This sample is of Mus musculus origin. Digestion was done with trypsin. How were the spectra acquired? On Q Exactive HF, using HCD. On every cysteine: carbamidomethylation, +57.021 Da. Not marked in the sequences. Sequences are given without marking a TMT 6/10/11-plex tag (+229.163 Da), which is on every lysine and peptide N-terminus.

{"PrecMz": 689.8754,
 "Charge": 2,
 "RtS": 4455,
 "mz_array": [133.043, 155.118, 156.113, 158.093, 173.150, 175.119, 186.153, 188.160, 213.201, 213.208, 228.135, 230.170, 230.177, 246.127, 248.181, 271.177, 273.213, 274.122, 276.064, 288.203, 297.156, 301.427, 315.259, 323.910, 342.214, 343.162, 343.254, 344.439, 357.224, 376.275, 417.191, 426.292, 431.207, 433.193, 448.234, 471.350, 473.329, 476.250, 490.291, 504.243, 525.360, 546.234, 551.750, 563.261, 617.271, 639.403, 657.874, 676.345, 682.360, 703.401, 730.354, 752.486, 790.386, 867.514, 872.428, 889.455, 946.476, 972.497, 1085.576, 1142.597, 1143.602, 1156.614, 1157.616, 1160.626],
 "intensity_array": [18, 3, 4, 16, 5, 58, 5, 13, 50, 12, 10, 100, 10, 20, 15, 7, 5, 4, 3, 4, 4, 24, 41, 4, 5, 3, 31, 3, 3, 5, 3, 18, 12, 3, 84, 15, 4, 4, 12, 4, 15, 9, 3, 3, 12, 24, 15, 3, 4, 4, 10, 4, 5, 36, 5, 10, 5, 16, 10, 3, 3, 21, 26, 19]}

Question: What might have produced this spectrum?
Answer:
1. LM[Oxidation]VNLDCIR (prob. 99%)

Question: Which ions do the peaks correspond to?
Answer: 133.043 [imm(C(cam))] | 158.093 [y1-NH3] | 175.119 [y1] | 230.170 [cleaved tag] | 271.177 [y2-NH3] | 288.203 [y2] | 315.259 [a1] | 343.162 [internal NLD] | 343.254 [b1] | 426.292 [b2-CH4SO] | 431.207 [y3-NH3] | 448.234 [y3] | 490.291 [b2] | 525.360 [b3-CH4SO] | 546.234 [y4-NH3] | 563.261 [y4] | 639.403 [b4-CH4SO] | 657.874 [p-CH4SO^2] | 676.345 [y5] | 703.401 [b4] | 752.486 [b5-CH4SO] | 790.386 [y6] | 867.514 [b6-CH4SO] | 872.428 [y7-NH3] | 889.455 [y7] | 972.497 [y8-CH4SO]